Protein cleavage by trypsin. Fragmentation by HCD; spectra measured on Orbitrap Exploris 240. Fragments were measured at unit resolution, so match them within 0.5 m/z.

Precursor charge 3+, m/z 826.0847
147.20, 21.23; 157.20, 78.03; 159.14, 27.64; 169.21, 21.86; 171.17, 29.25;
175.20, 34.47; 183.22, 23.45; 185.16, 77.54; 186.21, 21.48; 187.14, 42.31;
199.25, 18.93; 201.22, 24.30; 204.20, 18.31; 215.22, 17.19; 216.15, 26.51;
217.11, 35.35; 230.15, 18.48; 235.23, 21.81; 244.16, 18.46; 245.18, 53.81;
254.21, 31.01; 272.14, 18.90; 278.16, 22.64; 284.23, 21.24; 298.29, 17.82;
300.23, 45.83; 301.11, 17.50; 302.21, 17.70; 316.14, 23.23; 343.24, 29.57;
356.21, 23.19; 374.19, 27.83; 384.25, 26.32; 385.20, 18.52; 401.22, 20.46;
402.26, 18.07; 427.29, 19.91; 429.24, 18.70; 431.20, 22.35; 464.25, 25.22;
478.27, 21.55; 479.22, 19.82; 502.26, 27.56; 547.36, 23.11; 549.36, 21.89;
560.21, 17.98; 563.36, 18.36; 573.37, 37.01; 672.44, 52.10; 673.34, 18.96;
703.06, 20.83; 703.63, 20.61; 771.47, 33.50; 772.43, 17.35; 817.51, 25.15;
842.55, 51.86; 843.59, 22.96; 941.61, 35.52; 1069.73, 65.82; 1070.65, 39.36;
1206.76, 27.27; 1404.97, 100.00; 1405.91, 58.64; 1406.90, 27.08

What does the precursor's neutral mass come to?
Take the m/z, subtract 1.00728, multiply what remains by 3, and you get 2475.232 Da.

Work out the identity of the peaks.
175.20 y1, 431.20 y4, 216.15 y4++, 502.26 y5, 573.37 y6, 672.44 y7, 771.47 y8, 842.55 y9, 941.61 y10, 1069.73 y12, 1206.76 y13, 1404.97 y15, 703.06 y15++, 185.16 b2, 300.23 b3, 429.24 b4, 343.24 y3-NH3, 272.14 a3, 401.22 a4, 157.20 a2 or y1-H2O, 772.43 y8 13C, 843.59 y9 13C, 1070.65 y12 13C, 1405.91 y15 13C

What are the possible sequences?
LADEEDASQLPTHGAVAVVAAAGQR (prob. 99%)

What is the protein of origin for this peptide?
cGMP-dependent protein kinase (406092, A0A8U0Z5D1), residues 34 to 58.

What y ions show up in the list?
y1, y4, y5, y6, y7, y8, y9, y10, y12, y13 and y15.

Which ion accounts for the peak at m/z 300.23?
The identity of the m/z 300.23 peak is b3: the first 3 residues (LAD), charge 1+.